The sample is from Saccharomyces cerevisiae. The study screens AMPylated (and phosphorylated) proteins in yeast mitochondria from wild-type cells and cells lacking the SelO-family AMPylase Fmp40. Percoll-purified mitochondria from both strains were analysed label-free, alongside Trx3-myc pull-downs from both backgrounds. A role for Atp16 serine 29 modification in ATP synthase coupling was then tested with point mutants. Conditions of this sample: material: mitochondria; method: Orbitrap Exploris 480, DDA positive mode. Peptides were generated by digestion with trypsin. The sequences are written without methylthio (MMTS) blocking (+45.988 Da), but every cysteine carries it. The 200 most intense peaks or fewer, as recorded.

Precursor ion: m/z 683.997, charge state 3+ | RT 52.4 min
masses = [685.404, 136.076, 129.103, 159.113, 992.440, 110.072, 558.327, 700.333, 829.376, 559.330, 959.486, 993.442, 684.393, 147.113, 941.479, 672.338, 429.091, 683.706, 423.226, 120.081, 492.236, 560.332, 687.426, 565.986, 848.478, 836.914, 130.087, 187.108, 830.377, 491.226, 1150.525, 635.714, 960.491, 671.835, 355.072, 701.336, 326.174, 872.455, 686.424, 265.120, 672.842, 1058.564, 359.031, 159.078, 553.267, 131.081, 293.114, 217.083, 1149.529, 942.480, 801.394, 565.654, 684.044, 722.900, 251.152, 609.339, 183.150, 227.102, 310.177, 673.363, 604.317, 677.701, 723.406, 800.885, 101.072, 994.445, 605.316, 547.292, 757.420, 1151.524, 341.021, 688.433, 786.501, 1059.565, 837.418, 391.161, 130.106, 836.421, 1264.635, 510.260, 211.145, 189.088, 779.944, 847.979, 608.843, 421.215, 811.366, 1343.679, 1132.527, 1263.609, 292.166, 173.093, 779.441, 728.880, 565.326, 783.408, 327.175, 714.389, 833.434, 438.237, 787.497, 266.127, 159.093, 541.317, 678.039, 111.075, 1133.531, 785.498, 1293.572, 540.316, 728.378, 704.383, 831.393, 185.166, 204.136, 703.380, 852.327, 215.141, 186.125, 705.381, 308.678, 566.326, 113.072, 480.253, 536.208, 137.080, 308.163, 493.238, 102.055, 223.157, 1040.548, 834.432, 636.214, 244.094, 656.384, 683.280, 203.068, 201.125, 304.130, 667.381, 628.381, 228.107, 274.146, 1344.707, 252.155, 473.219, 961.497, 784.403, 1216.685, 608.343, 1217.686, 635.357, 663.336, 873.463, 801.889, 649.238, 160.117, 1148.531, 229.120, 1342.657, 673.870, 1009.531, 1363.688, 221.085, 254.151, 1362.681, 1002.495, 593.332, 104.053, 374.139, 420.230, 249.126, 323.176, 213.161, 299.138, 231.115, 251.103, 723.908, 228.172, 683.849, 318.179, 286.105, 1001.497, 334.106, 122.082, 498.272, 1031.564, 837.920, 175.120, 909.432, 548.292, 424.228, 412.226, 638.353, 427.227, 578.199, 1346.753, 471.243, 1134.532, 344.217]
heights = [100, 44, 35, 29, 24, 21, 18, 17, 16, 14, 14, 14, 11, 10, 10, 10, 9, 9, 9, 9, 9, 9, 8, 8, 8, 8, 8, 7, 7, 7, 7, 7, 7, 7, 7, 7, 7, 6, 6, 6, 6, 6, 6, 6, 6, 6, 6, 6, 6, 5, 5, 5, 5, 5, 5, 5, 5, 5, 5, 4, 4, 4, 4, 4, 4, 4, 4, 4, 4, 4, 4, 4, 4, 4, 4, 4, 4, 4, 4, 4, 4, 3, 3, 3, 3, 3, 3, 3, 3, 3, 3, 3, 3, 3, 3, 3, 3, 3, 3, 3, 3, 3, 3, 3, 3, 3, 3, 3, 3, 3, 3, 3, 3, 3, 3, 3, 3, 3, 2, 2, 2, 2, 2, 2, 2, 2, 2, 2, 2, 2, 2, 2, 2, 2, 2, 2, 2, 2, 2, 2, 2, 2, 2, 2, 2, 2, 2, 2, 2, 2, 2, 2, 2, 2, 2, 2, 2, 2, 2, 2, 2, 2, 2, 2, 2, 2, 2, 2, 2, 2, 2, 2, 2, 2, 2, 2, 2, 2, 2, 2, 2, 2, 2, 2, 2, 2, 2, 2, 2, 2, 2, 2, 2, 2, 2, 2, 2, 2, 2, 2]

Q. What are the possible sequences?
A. GTYKPPIDSVYEFDQYK [almost certain]

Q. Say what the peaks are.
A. 101.07 = Imm-Q; 102.06 = Imm-E; 120.08 = Imm-F; 129.10 = y1-H2O; 130.09 = y1-NH3; 130.11 = y1-H2O+i; 131.08 = a2; 136.08 = Imm-Y; 137.08 = Imm-Y+i; 147.11 = y1; 159.08 = b2; 274.15 = b5^2; 292.17 = y2-H2O; 304.13 = b3-H2O; 310.18 = y2; 326.17 = int. PID; 327.18 = int. PID+i; 391.16 = int. FDQ; 421.22 = y3-NH3; 423.23 = int. PPID; 424.23 = int. PPID+i; 438.24 = y3; 471.24 = b9-H2O^2; 480.25 = b9^2; 510.26 = int. PPIDS; 547.29 = b5; 548.29 = b5+i; 553.27 = y4; 700.33 = y5; 701.34 = y5+i; 757.42 = b7; 800.89 = y13^2; 811.37 = y6-H2O; 829.38 = y6; 830.38 = y6+i; 872.46 = b8; 873.46 = b8+i; 941.48 = b9-H2O; 942.48 = b9-H2O+i; 959.49 = b9; 960.49 = b9+i; 961.50 = b9+2i; 992.44 = y7; 993.44 = y7+i; 994.45 = y7+2i; 1040.55 = b10-H2O; 1058.56 = b10; 1059.57 = b10+i; 1293.57 = y10

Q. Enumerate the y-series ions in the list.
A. y1, y2, y3, y4, y5, y6, y7, y10 and y13.

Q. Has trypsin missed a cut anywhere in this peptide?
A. No missed cleavages.

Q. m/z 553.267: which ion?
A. The ion observed at m/z 553.267 is y4. It represents the last 4 residues (DQYK), charge 1+.